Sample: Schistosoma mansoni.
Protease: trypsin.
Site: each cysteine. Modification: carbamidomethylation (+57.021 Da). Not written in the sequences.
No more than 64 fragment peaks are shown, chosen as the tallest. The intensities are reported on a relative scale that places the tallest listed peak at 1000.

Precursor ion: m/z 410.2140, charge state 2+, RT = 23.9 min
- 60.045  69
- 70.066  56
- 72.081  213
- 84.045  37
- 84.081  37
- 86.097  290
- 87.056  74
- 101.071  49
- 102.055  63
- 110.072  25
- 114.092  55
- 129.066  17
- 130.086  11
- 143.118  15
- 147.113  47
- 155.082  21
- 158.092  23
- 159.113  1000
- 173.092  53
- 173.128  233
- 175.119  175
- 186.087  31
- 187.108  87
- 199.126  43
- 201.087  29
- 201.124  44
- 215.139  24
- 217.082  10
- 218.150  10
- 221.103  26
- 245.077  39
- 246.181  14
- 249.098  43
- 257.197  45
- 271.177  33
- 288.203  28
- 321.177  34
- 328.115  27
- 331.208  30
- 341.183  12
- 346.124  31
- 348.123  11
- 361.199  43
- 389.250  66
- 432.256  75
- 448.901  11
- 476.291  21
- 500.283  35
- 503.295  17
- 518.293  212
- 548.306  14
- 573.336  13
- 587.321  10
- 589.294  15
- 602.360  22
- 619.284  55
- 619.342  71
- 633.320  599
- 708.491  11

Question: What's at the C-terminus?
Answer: R, arginine.

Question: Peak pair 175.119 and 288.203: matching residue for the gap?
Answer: A gap of 113.084 fits leucine or isoleucine (L/I), residue mass 113.084.

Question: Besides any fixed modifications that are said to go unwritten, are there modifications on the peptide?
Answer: No, none to report.

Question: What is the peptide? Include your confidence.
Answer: SVDETLR
Confidence: probable
Other contenders: SVDETIR, unlikely
The I/L forms fit the peaks equally well.

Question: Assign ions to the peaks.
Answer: 175.119 (y1); 288.203 (y2); 389.250 (y3); 518.293 (y4); 633.320 (y5); 187.108 (b2); 158.092 (y1-NH3); 271.177 (y2-NH3); 500.283 (y4-H2O); 60.045 (a1); 159.113 (a2); 215.139 (internal-TL); 217.082 (internal-DE-CO); 245.077 (internal-DE); 328.115 (internal-DET-H2O); 346.124 (internal-DET); 72.081 (imm V); 84.045 (imm E-H2O); 86.097 (imm L/I); 102.055 (imm E)